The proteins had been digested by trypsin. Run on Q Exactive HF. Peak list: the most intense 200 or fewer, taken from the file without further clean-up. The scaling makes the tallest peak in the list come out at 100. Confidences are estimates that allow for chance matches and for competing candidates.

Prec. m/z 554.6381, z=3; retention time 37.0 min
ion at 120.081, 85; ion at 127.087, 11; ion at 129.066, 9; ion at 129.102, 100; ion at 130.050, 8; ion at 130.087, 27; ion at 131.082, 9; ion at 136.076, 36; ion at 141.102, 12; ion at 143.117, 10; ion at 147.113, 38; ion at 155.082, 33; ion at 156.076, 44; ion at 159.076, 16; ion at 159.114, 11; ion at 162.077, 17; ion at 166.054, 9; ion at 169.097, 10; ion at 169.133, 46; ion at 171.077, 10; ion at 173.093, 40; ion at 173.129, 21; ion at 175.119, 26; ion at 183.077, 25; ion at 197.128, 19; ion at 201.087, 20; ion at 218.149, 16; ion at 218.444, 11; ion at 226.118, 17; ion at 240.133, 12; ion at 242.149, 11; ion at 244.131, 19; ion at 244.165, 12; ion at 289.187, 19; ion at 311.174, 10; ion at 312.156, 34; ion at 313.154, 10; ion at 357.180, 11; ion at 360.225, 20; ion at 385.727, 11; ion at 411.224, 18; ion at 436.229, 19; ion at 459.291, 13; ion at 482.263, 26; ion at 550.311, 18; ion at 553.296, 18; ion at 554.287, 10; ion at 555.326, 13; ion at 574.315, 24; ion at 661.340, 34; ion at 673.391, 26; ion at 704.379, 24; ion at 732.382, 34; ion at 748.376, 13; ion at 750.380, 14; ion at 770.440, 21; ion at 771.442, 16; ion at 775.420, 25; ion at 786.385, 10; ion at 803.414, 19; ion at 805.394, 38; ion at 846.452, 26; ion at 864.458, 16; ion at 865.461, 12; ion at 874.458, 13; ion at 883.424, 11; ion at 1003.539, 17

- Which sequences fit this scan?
  EAPRPQAAAPVDVAAAK
Reliability: near certain

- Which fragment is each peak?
  129.102	y1-H2O
130.087	y1-NH3
147.113	y1
173.093	a2
183.077	b2-H2O
201.087	b2
218.149	y2
240.133	internal AAP
242.149	internal VAA
289.187	y3
311.174	internal AAAP
312.156	internal PVD
357.180	internal DVAA
360.225	y4
385.727	y8^2+
411.224	b8^2+
436.229	b4-H2O
459.291	y5
482.263	internal PVDVA
550.311	internal PRPQA
553.296	internal PVDVAA
574.315	y6
661.340	b6-H2O
673.391	y7
732.382	b7-H2O
750.380	b7
770.440	y8
771.442	y8 isotope
803.414	b8-H2O
874.458	b9-H2O

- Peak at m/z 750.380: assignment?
  The ion b7 gives the peak at m/z 750.380; it corresponds to the first 7 residues (EAPRPQA), charge 1+.

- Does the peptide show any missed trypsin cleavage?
  Zero missed sites.

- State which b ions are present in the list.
  b2, b7 and b8.

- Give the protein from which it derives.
  Acyl-CoA dehydrogenase (IFM46972_02251, A0A8H3N8Y1, Aspergillus udagawae), residues 107 to 123; number of other genes with the same peptide: 4.